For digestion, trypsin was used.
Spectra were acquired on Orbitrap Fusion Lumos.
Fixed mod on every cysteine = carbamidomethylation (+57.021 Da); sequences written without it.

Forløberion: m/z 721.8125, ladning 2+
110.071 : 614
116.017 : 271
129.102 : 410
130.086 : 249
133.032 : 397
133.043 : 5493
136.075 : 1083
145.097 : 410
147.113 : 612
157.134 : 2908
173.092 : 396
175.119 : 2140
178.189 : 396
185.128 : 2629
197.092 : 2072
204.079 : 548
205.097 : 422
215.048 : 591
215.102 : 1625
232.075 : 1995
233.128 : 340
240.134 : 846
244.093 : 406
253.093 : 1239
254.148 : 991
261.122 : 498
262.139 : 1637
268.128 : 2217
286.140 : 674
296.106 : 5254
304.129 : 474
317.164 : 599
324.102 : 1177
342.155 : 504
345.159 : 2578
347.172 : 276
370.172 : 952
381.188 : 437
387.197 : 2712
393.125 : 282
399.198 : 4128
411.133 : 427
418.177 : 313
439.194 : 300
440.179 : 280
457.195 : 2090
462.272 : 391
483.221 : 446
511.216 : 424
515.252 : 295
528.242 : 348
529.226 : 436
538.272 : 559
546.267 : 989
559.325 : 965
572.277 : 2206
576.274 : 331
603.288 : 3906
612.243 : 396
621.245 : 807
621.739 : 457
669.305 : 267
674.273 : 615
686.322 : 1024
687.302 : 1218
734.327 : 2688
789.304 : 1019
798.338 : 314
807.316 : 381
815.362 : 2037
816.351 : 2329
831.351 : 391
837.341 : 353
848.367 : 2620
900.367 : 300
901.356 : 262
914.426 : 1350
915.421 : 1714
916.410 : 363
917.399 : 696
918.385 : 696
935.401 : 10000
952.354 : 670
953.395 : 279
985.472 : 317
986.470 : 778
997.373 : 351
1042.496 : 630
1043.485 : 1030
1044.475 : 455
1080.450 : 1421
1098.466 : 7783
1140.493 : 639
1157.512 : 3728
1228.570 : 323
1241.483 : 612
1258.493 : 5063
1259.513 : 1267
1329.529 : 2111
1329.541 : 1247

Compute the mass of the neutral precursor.
Evaluating 2 × (m/z − 1.00728) gives 1441.610 Da.

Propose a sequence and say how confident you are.
IACYSNMGFHDK, 99%

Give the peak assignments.
Imm-H 110.071, y1-H2O 129.102, y1-NH3 130.086, Imm-C(cam) 133.043, Imm-Y 136.075, y1 147.113, a2 157.134, b2 185.128, internal AC-CO 204.079, internal GF 205.097, internal AC 232.075, internal HD 253.093, y2 262.139, internal CY-CO 296.106, a3 317.164, internal CY 324.102, internal GFH 342.155, b3 345.159, y3-H2O 381.188, internal CYS-H2O 393.125, y3 399.198, internal CYS 411.133, y4 546.267, y5 603.288, y6 734.327, y7-NH3 831.351, y7 848.367, y8-H2O 917.399, y8 935.401, y9-H2O 1080.450, y9 1098.466, y10 1258.493, y11 1329.541

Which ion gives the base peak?
The peak at m/z 935.401 is assigned to y8, which represents the last 8 residues (SNMGFHDK), charge 1+.

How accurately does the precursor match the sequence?
Theory gives m/z 721.8132; the error is then -1.0 ppm.